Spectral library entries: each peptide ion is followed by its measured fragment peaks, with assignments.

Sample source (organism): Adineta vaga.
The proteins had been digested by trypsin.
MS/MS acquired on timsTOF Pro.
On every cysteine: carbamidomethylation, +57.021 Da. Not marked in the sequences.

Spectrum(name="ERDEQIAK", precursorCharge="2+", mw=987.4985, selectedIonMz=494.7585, mz_array=np.array([988.506, 658.281, 743.370, 771.363, 842.403, 530.219, 733.376, 630.288, 972.498, 641.256, 970.486, 987.552, 547.252, 640.256, 479.705, 502.222, 464.748, 815.401, 464.720, 825.398, 860.418, 824.394, 815.422, 512.211, 398.704, 457.225, 748.383, 744.351, 842.459, 458.716, 728.329, 814.408, 748.404, 555.196, 468.729, 699.335, 218.150, 537.315, 441.202, 459.284, 470.194, 710.360, 436.209, 459.267, 616.287, 330.651, 397.137, 570.686, 657.293, 825.437, 390.200, 753.353, 209.105, 290.145, 775.426, 625.254, 804.390, 331.240, 401.176, 476.744, 642.305, 747.336, 472.744, 553.313]), intensity_array=np.array([100, 56, 39, 30, 19, 15, 13, 11, 10, 10, 9, 9, 8, 8, 6, 6, 6, 5, 5, 5, 5, 5, 4, 4, 4, 4, 4, 4, 4, 4, 4, 3, 3, 3, 3, 3, 3, 3, 3, 3, 3, 3, 3, 3, 3, 3, 3, 3, 3, 3, 3, 3, 3, 3, 2, 2, 2, 2, 2, 2, 2, 2, 2, 2]), ion=["p", "b5", "a6", "b6", "b7", "b4", "", "a5", "", "b5-NH3", "", "", "", "b5-H2O", "", "", "", "", "", "", "", "b7-H2O", "", "b4-H2O", "", "", "", "", "", "", "", "a7", "", "", "", "", "y2", "", "", "y4", "", "", "", "", "", "", "", "", "", "", "", "b6-H2O", "", "", "", "", "", "y3", "b3", "", "", "", "", ""])
Reliability: 98%